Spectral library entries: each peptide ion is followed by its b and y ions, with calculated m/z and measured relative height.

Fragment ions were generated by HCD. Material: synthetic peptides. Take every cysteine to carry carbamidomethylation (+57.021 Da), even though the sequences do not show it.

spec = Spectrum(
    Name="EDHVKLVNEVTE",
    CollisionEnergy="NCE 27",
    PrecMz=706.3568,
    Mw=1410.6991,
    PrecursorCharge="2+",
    ions=[(148.060, 13.9, "y1"), (249.108, 100.0, "y2"), (348.177, 7.5, "y3"), (382.136, 20.2, "b3"), (411.229, 1.6, "b7++"), (468.251, 2.9, "b8++"), (477.219, 2.6, "y4"), (481.204, 19.5, "b4"), (532.772, 50.0, "b9++"), (582.306, 54.2, "b10++"), (584.322, 14.1, "y10++"), (591.262, 5.5, "y5"), (609.299, 7.3, "b5"), (632.830, 41.2, "b11++"), (641.836, 3.2, "y11++"), (690.330, 1.8, "y6"), (722.383, 9.5, "b6"), (821.452, 26.6, "b7"), (931.509, 15.3, "y8"), (935.495, 8.2, "b8"), (1030.578, 7.8, "y9"), (1064.537, 26.0, "b9"), (1163.605, 56.4, "b10"), (1264.653, 2.8, "b11")]
)

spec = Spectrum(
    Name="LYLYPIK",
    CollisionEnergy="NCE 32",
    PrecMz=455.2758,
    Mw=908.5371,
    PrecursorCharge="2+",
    ions=[(147.113, 23.4, "y1"), (260.197, 6.4, "y2"), (277.155, 30.7, "b2"), (357.250, 100.0, "y3"), (520.313, 26.2, "y4"), (633.397, 40.3, "y5"), (796.460, 25.6, "y6")]
)

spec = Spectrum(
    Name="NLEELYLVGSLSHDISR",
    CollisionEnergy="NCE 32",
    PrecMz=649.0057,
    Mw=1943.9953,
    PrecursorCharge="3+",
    ions=[(175.119, 5.0, "y1"), (228.134, 42.9, "b2"), (262.151, 6.3, "y2"), (314.164, 3.3, "y5++"), (357.177, 17.5, "b3"), (357.680, 4.8, "y6++"), (375.235, 13.5, "y3"), (414.222, 2.7, "y7++"), (457.738, 5.1, "y8++"), (486.249, 26.3, "y9++"), (490.262, 10.9, "y4"), (535.783, 34.4, "y10++"), (592.325, 25.8, "y11++"), (599.304, 2.4, "b5"), (627.321, 14.6, "y5"), (673.857, 30.2, "y12++"), (714.353, 32.9, "y6"), (730.399, 11.2, "y13++"), (762.367, 1.7, "b6"), (794.920, 8.4, "y14++"), (827.437, 15.0, "y7"), (842.433, 1.5, "b15++"), (859.441, 15.5, "y15++"), (875.451, 0.8, "b7"), (914.469, 16.7, "y8"), (971.490, 100.0, "y9"), (1070.559, 53.2, "y10"), (1183.643, 23.5, "y11"), (1346.706, 6.0, "y12"), (1459.790, 1.1, "y13")]
)

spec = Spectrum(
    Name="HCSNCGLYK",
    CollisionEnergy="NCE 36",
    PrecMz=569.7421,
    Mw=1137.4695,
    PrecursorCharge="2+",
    ions=[(147.113, 100.0, "y1"), (298.097, 57.8, "b2"), (310.176, 45.9, "y2"), (640.312, 31.4, "y5"), (716.224, 73.1, "b6"), (754.355, 29.7, "y6"), (829.308, 46.5, "b7"), (841.387, 41.2, "y7"), (1001.418, 68.5, "y8")]
)